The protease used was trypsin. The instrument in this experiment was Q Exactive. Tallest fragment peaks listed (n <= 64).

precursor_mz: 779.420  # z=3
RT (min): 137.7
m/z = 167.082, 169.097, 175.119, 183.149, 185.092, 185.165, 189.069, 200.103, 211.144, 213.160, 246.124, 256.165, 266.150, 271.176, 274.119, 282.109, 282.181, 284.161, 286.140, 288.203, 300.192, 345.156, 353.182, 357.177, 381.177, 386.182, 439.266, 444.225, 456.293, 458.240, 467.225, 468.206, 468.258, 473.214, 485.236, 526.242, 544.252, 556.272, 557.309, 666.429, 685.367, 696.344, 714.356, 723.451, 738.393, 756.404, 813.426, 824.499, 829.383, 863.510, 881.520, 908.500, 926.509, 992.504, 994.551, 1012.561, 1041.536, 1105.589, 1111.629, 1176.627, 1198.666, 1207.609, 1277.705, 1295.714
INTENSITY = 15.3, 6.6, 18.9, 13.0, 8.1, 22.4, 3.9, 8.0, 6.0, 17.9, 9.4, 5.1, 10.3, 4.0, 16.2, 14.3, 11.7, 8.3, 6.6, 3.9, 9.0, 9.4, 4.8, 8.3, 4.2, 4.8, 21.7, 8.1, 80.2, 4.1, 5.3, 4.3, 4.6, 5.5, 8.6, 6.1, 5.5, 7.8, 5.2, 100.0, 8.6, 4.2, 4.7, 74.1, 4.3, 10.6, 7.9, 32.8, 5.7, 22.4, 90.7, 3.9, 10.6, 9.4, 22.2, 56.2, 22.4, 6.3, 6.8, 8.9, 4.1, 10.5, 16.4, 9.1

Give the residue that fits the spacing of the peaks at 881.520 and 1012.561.
Subtraction gives 131.041, which matches the residue mass of methionine (M) (131.040).

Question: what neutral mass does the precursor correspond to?
Multiplying (m/z − 1.00728) by 3 gives a neutral mass of 2335.238 Da.

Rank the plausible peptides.
IVSWAQAGLDPSVMGTGPIPAIR 99%

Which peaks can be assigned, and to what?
{"int. PS-H2O": 167.082, "int. PA": 169.097, "y1": 175.119, "int. PI-CO": 183.149, "int. PS": 185.092, "a2": 185.165, "int. MG": 189.069, "int. AQ": 200.103, "int. PI": 211.144, "b2": 213.160, "int. SW-CO": 246.124, "int. PSV-H2O": 266.150, "y2-NH3": 271.176, "int. SW": 274.119, "b3-H2O": 282.181, "int. PSV": 284.161, "int. GLD": 286.140, "y2": 288.203, "b3": 300.192, "int. SWA": 345.156, "int. AGLD": 357.177, "int. WAQ": 386.182, "y4-NH3": 439.266, "int. VSWA": 444.225, "y4": 456.293, "b4-H2O": 468.258, "int. SWAQ": 473.214, "b5": 557.309, "y6": 666.429, "b6": 685.367, "y7": 723.451, "b7-H2O": 738.393, "b7": 756.404, "b8": 813.426, "y8": 824.499, "y9-H2O": 863.510, "y9": 881.520, "b9-H2O": 908.500, "b9": 926.509, "y10-H2O": 994.551, "y10": 1012.561, "b10": 1041.536, "y11": 1111.629, "y12": 1198.666, "b12-H2O": 1207.609, "y13-H2O": 1277.705, "y13": 1295.714}

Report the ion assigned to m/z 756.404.
The signal at m/z 756.404 corresponds to b7, namely the first 7 residues (IVSWAQA), charge 1+.

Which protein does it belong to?
Acetyl-CoA acetyltransferase 2 (A0A8C4HIF5), residues 309 to 331 (other genes whose proteins hold it: 7).